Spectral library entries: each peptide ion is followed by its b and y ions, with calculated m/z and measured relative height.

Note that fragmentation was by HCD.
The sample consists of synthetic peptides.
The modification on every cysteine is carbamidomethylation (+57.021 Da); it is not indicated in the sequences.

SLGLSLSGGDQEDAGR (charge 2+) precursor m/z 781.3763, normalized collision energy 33
175.119 = 171 "y1"
201.123 = 280 "b2"
232.140 = 47 "y2"
258.145 = 616 "b3"
303.178 = 299 "y3"
371.229 = 59 "b4"
418.204 = 73 "y4"
458.261 = 49 "b5"
496.207 = 14 "y10^2"
547.247 = 47 "y5"
675.306 = 271 "y6"
790.333 = 54 "y7"
847.354 = 158 "y8"
904.375 = 542 "y9"
991.408 = 1000 "y10"
1104.492 = 377 "y11"
1191.524 = 747 "y12"
1304.608 = 48 "y13"
1361.629 = 143 "y14"

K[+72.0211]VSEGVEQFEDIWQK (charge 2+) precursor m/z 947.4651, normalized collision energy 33
147.113 = 401 "y1"
275.171 = 378 "y2"
300.192 = 907 "b2"
387.224 = 718 "b3"
461.251 = 1000 "y3"
573.288 = 185 "b5"
574.335 = 458 "y4"
689.362 = 348 "y5"
818.404 = 288 "y6"
965.473 = 352 "y7"
1093.531 = 330 "y8"
1222.574 = 495 "y9"
1378.664 = 362 "y11"
1594.738 = 482 "y13"

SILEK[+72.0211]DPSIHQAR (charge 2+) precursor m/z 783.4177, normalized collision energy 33
175.119 = 52 "y1"
201.123 = 255 "b2"
246.156 = 29 "y2"
314.207 = 100 "b3"
374.215 = 57 "y3"
404.725 = 58 "y7^2"
443.250 = 71 "b4"
462.238 = 8 "y8^2"
511.274 = 142 "y4"
562.296 = 37 "y9^2"
624.358 = 33 "y5"
626.818 = 24 "y10^2"
643.366 = 7 "b5"
683.360 = 63 "y11^2"
711.390 = 39 "y6"
758.393 = 14 "b6"
808.442 = 1000 "y7"
855.446 = 12 "b7"
923.469 = 239 "y8"
1123.585 = 184 "y9"
1192.621 = 12 "b10"
1252.628 = 151 "y10"
1365.712 = 82 "y11"

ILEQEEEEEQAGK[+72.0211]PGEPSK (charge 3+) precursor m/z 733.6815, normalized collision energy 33
147.113 = 147 "y1"
227.175 = 39 "b2"
234.145 = 62 "y2"
307.661 = 110 "y6^2"
331.198 = 477 "y3"
407.719 = 35 "y7^2"
613.319 = 48 "b5"
614.314 = 1000 "y6"
742.362 = 113 "b6"
814.430 = 55 "y7"
871.452 = 171 "y8"
942.489 = 163 "y9"
1000.447 = 124 "b8"
1043.477 = 74 "y18^2"
1129.490 = 51 "b9"
1385.607 = 40 "b12"